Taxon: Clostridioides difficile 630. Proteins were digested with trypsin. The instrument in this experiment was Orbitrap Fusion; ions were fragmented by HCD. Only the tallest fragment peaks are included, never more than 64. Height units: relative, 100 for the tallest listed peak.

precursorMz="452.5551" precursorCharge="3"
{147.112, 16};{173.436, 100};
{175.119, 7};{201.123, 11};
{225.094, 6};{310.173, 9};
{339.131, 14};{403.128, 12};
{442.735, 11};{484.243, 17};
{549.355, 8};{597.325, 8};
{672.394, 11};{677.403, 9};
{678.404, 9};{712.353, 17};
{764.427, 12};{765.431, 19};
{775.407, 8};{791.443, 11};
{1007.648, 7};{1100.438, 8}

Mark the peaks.
147.112 y1, 310.173 y2, 484.243 y4, 597.325 y5, 712.353 y6, 403.128 b3

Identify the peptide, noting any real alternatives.
(ac)-MNDIKDLSSYK
How sure: near certain
Other possibilities: nothing close

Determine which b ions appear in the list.
b3.

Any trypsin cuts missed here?
1 skipped, after K5.